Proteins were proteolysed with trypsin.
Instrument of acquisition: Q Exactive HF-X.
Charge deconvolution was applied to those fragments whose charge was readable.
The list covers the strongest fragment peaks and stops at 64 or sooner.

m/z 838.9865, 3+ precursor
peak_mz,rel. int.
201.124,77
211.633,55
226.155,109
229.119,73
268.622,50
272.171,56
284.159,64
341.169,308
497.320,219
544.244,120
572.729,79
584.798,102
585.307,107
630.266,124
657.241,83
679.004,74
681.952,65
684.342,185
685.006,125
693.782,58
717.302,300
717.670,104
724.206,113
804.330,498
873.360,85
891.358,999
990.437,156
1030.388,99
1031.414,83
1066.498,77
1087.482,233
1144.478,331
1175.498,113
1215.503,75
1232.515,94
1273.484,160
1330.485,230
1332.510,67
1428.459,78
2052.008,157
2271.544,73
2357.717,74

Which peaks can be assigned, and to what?
201.124 a2 | 229.119 b2 | 284.159 int PVS | 341.169 y2 | 544.244 y10 2+ | 572.729 b10-H3PO4 2+ | 630.266 y5 | 717.302 y6 | 804.330 y7 | 873.360 y8-H2O | 891.358 y8 | 990.437 y9 | 1030.388 b19 2+ | 1087.482 y10 | 1144.478 y11 | 1273.484 b11-H3PO4 | 1330.485 b12-H3PO4 | 1428.459 b12

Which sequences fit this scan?
DLLHS(+79.97)EGS(+79.97)ENEGPVSSSSSDC(+57.02)R(+6.02), 99%

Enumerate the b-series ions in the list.
b2, b12 and b19.

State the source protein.
Serine/threonine-protein phosphatase 4 regulatory subunit 2 (PPP4R2, Q9NY27), residues 357 to 378.

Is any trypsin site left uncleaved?
No site was missed.